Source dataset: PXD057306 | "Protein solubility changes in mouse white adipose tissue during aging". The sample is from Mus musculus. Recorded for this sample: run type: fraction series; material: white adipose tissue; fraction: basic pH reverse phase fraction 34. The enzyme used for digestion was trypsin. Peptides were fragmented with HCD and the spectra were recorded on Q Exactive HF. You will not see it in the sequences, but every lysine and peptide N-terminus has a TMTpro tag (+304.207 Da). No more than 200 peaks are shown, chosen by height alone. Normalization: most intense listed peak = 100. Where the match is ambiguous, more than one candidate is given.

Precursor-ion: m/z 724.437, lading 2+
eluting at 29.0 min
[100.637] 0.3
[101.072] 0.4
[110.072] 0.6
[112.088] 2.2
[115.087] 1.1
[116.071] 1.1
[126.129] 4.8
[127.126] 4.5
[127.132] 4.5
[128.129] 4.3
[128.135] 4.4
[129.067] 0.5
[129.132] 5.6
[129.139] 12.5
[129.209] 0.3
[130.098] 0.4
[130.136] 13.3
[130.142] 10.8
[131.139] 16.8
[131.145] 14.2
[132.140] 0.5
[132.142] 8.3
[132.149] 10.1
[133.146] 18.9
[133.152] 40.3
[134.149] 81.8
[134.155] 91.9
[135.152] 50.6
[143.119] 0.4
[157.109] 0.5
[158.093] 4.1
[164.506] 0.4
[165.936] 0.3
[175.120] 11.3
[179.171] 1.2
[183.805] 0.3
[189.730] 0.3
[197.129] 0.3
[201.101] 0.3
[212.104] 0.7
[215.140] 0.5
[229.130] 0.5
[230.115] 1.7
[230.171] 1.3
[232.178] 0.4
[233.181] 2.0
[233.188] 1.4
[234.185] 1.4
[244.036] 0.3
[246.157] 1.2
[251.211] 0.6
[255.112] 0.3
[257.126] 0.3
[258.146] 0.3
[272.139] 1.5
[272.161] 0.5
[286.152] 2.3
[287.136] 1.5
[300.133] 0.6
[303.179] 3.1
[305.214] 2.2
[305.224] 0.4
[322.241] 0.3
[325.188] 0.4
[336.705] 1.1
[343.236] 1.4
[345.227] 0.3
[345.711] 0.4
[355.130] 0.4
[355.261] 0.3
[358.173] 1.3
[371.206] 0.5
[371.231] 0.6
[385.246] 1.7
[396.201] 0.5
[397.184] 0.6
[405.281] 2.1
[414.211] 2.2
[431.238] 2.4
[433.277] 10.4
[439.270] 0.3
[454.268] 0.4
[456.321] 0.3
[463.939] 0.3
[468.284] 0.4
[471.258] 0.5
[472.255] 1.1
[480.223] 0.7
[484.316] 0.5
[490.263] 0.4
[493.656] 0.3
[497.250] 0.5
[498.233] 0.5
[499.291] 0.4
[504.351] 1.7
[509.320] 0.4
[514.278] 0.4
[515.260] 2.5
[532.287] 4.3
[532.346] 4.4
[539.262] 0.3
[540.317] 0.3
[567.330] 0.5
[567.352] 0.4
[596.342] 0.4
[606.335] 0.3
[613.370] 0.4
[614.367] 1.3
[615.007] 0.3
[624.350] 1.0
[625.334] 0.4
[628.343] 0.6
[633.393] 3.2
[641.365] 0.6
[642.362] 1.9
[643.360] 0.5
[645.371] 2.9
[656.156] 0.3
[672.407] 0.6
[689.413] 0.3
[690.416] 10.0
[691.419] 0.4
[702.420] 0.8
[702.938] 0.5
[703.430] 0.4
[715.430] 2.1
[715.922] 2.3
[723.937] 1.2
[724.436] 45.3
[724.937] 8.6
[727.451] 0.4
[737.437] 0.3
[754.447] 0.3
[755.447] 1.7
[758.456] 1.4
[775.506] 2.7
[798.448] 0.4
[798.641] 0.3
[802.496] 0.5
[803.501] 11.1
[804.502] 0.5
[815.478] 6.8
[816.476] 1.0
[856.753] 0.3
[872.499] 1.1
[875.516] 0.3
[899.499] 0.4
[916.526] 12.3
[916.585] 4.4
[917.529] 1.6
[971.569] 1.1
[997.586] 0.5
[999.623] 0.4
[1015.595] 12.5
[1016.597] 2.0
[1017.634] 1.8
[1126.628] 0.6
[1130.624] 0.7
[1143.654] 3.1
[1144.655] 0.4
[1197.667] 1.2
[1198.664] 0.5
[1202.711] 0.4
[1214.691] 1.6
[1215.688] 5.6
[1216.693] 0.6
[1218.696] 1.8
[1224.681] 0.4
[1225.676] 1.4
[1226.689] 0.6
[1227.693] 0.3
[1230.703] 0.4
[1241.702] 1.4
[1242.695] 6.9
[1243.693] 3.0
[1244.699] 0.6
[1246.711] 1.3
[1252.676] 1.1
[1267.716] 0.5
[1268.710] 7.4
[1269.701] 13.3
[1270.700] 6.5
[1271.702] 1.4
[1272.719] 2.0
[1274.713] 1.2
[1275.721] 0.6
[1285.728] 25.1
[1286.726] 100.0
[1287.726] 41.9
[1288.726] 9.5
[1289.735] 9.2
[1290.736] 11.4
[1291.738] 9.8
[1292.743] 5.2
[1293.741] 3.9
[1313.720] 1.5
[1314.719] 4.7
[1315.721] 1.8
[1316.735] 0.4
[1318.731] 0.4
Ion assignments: y1 = 175.120, y2 = 246.157, y3 = 303.179, y4 = 431.238, y5 = 532.287, y6 = 645.371, y7 = 758.456, y8 = 815.478, y9 = 916.526, y10 = 1015.595, b1 = 433.277, b2 = 532.346, b3 = 633.393, b4 = 690.416, b5 = 803.501, b6 = 916.585, b7 = 1017.634, b9 = 1202.711, y1-H2O = 157.109, y1-NH3 = 158.093, y2-NH3 = 229.130, y3-NH3 = 286.152, y4-NH3 = 414.211, y5-H2O = 514.278, y5-NH3 = 515.260, y6-NH3 = 628.343, y8-NH3 = 798.448, y9-NH3 = 899.499, y10-H2O = 997.586, y10-H2O^2 = 499.291, b4-H2O = 672.407, b7-H2O = 999.623, a1 = 405.281, a2 = 504.351, a5 = 775.506, p-H2O^2 = 715.430, p-NH3^2 = 715.922, p^2 = 724.436, QGA internal = 257.126, VTG internal = 258.146, TGI internal = 272.161, TQG internal = 287.136, TQGA internal = 358.173, VTGI internal = 371.231, TGII internal = 385.246, imm(Q) = 101.072, imm(R-NH3) = 112.088, whole tag = 305.214, tag reporter = 126.129, tag reporter = 127.126, tag reporter = 127.132, tag reporter = 128.129, tag reporter = 128.135, tag reporter = 129.132, tag reporter = 129.139, tag reporter = 130.136, tag reporter = 130.142, tag reporter = 131.139, tag reporter = 131.145, tag reporter = 132.140, tag reporter = 132.142, tag reporter = 132.149, tag reporter = 133.146, tag reporter = 133.152, tag reporter = 134.149, tag reporter = 134.155, tag reporter = 135.152, b4 isotope = 691.419, p^2 isotope = 724.937, b5 isotope = 804.502, y8 isotope = 816.476, y9 isotope = 917.529, y10 isotope = 1016.597
Peptide matches: {"QVTGIITQGAR": "confident"}
Mods: only the fixed ones
Chemical formula: C56[13C]7H111N17[15N]2O19
Calculated monoisotopic mass: 1446.8479 Da
Backbone bonds with an ion: 10 of 10
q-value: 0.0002